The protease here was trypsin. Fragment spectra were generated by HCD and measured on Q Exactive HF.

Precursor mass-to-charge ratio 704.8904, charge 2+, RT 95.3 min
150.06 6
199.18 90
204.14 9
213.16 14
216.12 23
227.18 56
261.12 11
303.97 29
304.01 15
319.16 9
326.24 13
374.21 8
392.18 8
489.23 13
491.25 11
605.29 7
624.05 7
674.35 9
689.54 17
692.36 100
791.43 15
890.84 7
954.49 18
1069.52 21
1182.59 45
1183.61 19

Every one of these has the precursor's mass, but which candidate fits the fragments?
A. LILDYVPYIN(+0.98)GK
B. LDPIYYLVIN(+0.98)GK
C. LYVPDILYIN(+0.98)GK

A, sequence LILDYVPYIN(+0.98)GK. How many b and y ions does each candidate match? 8 for A, 2 for B and 2 for C.

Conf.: 0.98
Peak identities: y2 = 204.14 | y3 = 319.16 | y6 = 692.36 | y7 = 791.43 | y8 = 954.49 | y9 = 1069.52 | y10 = 1182.59 | b2 = 227.18 | a2 = 199.18 | internal PY = 261.12 | internal PYI = 374.21 | internal LDY = 392.18 | internal PYIN(+0.98) = 489.23 | internal LDYV = 491.25